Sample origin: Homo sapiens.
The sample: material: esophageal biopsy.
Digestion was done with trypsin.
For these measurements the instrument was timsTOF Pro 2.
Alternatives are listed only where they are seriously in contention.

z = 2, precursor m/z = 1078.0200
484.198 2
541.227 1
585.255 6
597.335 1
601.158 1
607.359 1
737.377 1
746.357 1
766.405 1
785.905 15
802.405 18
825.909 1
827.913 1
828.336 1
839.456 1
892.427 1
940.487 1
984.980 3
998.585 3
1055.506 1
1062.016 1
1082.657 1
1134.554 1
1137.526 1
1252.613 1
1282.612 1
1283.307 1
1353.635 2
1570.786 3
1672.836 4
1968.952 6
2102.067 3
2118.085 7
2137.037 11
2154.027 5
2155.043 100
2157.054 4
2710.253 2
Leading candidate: DAPEATPPIAM(ox)AATPPASTSSR
Chance of being right: 0.90
Other possibilities: none in contention
Calculated monoisotopic mass: 2154.0263 Da; Precursor mass error: -0.4 ppm; Share of listed intensity explained: 73%; Source protein: Pleckstrin homology-like domain family B member 3 (PHLDB3, Q6NSJ2); Neutral mass: 2154.025 Da; Residues whose order the peaks leave open: D1-A2, P3-A5, P8-I9, A10-T14, P15-R22
Identified fragments: y8 at 802.405, y15 2+ at 737.377, y16 at 1570.786, y16 2+ at 785.905, y20 at 1968.952, y20 2+ at 984.980, b5 at 484.198, b6 at 585.255, b9 at 892.427, b14 at 1353.635, y17-NH3 2+ at 827.913, p at 2155.043